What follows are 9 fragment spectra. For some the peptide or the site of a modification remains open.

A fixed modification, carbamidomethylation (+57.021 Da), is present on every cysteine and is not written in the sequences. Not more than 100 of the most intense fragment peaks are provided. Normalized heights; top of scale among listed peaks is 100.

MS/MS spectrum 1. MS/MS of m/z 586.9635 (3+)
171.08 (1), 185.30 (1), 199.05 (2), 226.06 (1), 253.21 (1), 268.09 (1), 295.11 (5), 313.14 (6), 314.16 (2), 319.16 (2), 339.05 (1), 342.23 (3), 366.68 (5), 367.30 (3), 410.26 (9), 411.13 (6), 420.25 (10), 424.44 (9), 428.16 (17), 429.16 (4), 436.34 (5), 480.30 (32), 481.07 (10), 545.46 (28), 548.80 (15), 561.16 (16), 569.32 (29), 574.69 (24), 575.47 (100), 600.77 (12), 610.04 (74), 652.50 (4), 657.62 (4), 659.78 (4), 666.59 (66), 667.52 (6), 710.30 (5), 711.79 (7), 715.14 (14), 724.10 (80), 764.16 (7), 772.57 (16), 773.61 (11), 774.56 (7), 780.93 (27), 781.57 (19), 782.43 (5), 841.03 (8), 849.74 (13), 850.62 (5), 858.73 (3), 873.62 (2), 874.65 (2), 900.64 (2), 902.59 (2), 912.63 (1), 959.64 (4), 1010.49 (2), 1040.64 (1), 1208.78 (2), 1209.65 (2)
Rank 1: [Delta:H(2)C(2)]-DGNDLEEIDKAITTAK
Posterior probability: 80%
Next best: something else 20%
Peaks accounted for:
  724.10 y13^2
  610.04 y11^2
  666.59 y12^2
  480.30 y9^2
  569.32 b10-18^2
  545.46 y10^2
  780.93 y14^2
  428.16 b4
  600.77 y11-18^2
  420.25 y4
  424.44 y8^2
  410.26 b4-18
  711.79 b13-18^2
  313.14 b3
  295.11 b3-18
  366.68 y7^2
  429.16 b4 isotope
  199.05 b2
  1010.49 b9-17

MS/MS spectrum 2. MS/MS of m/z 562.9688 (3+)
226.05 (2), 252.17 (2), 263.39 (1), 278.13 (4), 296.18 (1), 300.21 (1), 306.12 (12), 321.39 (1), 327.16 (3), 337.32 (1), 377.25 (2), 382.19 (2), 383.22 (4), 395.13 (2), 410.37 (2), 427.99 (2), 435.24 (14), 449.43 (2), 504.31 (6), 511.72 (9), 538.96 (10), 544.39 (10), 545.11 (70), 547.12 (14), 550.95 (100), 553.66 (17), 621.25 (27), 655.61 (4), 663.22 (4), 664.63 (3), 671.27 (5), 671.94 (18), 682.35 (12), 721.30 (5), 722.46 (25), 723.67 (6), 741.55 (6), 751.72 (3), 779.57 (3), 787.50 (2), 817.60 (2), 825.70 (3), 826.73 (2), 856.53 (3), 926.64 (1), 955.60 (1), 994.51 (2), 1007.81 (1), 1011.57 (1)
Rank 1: ENTTTTLFVYEK[Label:13C(6)15N(2)]PK[Label:13C(6)15N(2)]
Posterior probability: 99%
Next best: none
Modifications: a heavy SILAC label on K12 and a heavy SILAC label on K14
Bonds covered: 5 of 13
Peaks accounted for:
  621.25 y10^2
  722.46 y12^2
  671.94 y11^2
  547.12 b5
  504.31 b9^2
  327.16 b3-18
  226.05 b2-18

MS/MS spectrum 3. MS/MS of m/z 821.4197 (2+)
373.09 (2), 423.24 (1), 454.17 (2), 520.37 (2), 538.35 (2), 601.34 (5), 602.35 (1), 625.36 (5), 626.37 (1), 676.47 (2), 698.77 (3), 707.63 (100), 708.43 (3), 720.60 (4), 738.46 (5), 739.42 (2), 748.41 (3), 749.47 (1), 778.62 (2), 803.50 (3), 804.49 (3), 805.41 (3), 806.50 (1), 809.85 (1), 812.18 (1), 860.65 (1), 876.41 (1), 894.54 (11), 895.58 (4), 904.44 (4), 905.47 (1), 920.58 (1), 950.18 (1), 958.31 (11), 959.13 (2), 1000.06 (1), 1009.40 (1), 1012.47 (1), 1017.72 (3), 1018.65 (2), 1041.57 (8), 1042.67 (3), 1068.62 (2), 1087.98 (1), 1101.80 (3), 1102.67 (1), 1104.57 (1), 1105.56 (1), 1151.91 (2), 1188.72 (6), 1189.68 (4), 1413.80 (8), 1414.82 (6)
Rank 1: [Delta:H(2)C(2)]-MAPQFFGVISDYLK
Posterior probability: 90%
Next best: none
Modifications: an acetaldehyde adduct on the N-terminus
Bonds covered: 8 of 13
Peaks accounted for:
  707.63 y12^2
  894.54 y8
  1041.57 y9
  1413.80 y12
  1414.82 y12 isotope
  1188.72 y10
  738.46 y6
  601.34 b5
  625.36 y5
  1189.68 y10 isotope
  895.58 y8 isotope
  904.44 b8
  1017.72 b9
  1042.67 y9 isotope
  748.41 b6
  805.41 b7
  1018.65 b9 isotope
  739.42 y6 isotope
  538.35 y4
  806.50 b7 isotope
  749.47 b6 isotope
  626.37 y5 isotope
  1104.57 b10
  905.47 b8 isotope
  602.35 b5 isotope

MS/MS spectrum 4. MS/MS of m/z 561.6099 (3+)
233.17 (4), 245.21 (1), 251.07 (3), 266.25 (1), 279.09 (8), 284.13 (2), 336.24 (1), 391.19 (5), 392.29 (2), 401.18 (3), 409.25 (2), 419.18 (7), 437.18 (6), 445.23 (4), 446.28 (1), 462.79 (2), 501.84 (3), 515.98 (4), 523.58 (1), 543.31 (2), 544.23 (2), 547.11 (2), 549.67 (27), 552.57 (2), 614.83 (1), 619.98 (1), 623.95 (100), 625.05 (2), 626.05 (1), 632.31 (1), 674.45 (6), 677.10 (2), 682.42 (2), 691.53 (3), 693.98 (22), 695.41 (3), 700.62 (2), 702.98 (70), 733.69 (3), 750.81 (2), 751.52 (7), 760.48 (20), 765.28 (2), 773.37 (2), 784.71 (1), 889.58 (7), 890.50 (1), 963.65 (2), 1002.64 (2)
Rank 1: YDGTPFLPHEIEEK[Label:13C(6)15N(2)]
Posterior probability: 99%
Next best: none
Modifications: a heavy SILAC label on K14
Bonds covered: 7 of 13
Peaks accounted for:
  623.95 y10^2
  702.98 y12^2
  693.98 y12-18^2
  760.48 y13^2
  279.09 b2
  751.52 y13-18^2
  889.58 y7
  419.18 b4-18
  437.18 b4
  674.45 y11^2
  445.23 y7^2
  251.07 a2
  501.84 y8^2
  700.62 b12^2
  284.13 y2
  890.50 y7 isotope

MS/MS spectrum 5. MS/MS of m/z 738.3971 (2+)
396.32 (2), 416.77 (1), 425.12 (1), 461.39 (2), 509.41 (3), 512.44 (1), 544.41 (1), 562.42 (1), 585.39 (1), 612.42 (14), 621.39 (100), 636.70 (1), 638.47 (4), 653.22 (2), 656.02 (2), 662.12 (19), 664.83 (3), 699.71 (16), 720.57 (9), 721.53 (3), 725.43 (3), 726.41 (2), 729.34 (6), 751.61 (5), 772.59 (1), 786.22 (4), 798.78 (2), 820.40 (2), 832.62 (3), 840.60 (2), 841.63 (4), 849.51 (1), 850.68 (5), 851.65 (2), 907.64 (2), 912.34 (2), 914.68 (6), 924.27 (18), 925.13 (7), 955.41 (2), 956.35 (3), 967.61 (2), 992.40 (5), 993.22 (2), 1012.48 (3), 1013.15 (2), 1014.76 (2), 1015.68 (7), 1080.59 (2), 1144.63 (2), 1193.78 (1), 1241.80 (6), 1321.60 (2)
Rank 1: FSPETYLELLQK[Label:13C(6)15N(2)]
Posterior probability: 99%
Next best: none
Modifications: a heavy SILAC label on K12
Bonds covered: 7 of 11
Peaks accounted for:
  621.39 y10^2
  612.42 y10-18^2
  1015.68 y8
  914.68 y7
  1241.80 y10
  751.61 y6
  638.47 y5
  509.41 y4
  725.43 b6
  967.61 b8
  1080.59 b9
  461.39 b4

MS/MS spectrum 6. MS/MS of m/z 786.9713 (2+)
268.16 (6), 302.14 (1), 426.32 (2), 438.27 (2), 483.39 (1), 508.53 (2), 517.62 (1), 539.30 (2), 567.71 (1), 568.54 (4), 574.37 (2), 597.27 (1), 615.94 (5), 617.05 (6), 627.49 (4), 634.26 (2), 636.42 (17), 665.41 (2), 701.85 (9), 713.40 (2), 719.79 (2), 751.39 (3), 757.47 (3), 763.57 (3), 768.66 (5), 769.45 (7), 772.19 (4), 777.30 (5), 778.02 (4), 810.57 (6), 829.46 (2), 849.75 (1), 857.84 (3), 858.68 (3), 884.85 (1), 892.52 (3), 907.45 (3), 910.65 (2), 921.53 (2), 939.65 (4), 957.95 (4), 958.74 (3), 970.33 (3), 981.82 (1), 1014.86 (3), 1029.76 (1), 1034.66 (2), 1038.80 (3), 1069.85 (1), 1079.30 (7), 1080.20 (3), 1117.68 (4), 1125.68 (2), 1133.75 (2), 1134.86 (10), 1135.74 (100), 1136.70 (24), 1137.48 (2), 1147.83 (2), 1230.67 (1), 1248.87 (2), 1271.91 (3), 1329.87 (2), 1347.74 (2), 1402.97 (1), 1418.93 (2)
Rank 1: AVMK[Label:13C(6)15N(2)]PVEGTILTVAK[Label:13C(6)15N(2)]
Posterior probability: 99%
Next best: none
Modifications: a heavy SILAC label on K4 and a heavy SILAC label on K15
Bonds covered: 11 of 14
Peaks accounted for:
  1135.74 y11
  1136.70 y11 isotope
  636.42 y12^2
  701.85 y13^2
  810.57 y8
  939.65 y9
  778.02 parent-18^2
  627.49 y12-18^2
  1117.68 y11-18
  568.54 y11^2
  1271.91 y12
  763.57 b7
  1038.80 y10
  1034.66 b10
  1418.93 b14
  1347.74 b13
  1248.87 b12
  1329.87 b13-18
  426.32 y4

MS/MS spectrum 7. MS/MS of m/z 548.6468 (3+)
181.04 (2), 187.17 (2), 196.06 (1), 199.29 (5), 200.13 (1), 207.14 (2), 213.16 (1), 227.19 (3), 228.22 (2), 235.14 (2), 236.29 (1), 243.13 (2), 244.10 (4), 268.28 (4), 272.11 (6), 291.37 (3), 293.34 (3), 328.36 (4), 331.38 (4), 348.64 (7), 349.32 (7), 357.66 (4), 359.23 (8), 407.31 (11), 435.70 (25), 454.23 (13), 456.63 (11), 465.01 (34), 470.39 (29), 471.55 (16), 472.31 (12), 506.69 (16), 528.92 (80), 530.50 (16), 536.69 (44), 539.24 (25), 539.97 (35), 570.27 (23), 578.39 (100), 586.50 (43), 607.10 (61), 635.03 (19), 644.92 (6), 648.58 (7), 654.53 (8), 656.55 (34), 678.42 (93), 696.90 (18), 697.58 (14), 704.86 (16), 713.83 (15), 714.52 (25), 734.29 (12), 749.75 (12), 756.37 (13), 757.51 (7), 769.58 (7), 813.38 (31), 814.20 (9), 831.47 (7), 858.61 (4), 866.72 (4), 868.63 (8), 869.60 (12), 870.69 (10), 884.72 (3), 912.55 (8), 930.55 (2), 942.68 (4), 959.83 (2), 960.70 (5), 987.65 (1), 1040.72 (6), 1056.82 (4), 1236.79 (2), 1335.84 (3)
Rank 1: QCSIVWGVQPVVK[Label:13C(6)15N(2)]K[Label:13C(6)15N(2)]
Posterior probability: 99%
Next best: none
Modifications: a heavy SILAC label on K13 and a heavy SILAC label on K14
Bonds covered: 8 of 13
Peaks accounted for:
  578.39 y10^2 or b10^2
  678.42 y12^2
  528.92 y9^2
  586.50 y5
  813.38 y7
  435.70 y8^2
  714.52 y6
  570.27 b5-18
  635.03 y11^2
  697.58 y6-17
  756.37 b6-18
  407.31 y7^2 or b7-18^2
  814.20 y7 isotope
  359.23 b3-17
  912.55 b8-18
  757.51 b6-18 isotope
  831.47 b7
  1056.82 y9
  291.37 y2
  930.55 b8

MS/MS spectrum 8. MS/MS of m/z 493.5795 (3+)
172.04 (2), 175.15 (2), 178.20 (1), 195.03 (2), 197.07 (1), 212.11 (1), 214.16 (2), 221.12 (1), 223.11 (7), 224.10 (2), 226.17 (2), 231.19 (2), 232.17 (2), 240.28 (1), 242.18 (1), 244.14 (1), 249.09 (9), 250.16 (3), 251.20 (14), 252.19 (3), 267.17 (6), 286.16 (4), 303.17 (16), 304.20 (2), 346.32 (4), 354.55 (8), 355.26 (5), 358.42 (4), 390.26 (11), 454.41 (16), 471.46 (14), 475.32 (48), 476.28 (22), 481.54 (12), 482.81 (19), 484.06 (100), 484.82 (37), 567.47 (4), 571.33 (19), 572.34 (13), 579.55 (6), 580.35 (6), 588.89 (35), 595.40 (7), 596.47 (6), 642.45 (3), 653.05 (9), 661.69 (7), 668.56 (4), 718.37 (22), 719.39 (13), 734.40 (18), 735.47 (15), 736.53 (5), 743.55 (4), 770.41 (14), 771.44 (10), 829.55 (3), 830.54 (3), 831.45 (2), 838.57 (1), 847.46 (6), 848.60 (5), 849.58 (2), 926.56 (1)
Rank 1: RPYAPGQHGPN[Deamidated]QR
Posterior probability: 90%
Next best: none
Modifications: deamidation on N11
Bonds covered: 6 of 12
Peaks accounted for:
  588.89 b11^2
  482.81 b9^2
  303.17 y2
  454.41 b8^2
  770.41 b7
  653.05 b12^2
  286.16 y2-17
  642.45 b6
  175.15 y1

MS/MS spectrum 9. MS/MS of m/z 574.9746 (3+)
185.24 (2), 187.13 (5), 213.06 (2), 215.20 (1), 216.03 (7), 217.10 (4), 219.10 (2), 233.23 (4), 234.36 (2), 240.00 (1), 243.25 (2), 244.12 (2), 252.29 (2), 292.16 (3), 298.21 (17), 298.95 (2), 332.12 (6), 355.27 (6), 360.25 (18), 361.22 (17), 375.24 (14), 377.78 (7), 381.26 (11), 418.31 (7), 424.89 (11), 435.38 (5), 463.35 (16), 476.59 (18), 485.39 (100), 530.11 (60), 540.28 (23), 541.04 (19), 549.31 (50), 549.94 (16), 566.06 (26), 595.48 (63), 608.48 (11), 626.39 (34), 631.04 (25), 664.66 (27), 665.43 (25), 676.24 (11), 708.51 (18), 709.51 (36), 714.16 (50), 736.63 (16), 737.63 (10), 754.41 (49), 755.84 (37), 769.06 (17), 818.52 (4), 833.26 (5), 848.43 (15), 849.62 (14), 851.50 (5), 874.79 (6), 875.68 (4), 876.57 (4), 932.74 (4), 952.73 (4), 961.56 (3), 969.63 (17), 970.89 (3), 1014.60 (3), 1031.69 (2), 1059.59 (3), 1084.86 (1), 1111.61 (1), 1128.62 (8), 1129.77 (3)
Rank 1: VSYLYQPYNPSILR[Label:13C(6)15N(4)]
Posterior probability: 99%
Next best: none
Modifications: a heavy SILAC label on R14
Bonds covered: 9 of 13
Peaks accounted for:
  485.39 y8^2
  595.48 y5
  549.31 y9^2
  754.41 b6
  709.51 y6
  626.39 b5
  631.04 y10^2
  476.59 y8-18^2
  298.21 y2
  769.06 y12^2
  969.63 y8
  463.35 b4
  1128.62 b9
  355.27 y6^2
  435.38 a4
  187.13 b2
  851.50 b7
  1129.77 b9 isotope
  1014.60 b8
  185.24 y1

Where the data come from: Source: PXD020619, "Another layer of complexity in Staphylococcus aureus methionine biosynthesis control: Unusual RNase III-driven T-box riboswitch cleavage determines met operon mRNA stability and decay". Sample from Staphylococcus aureus subsp. aureus str. Newman. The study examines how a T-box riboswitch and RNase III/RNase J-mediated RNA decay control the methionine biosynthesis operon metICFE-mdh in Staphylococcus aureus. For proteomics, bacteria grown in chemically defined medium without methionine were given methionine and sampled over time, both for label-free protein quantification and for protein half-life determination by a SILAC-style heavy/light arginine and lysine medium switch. For digestion, trypsin was used. Fragment m/z values are accurate only to about 0.5.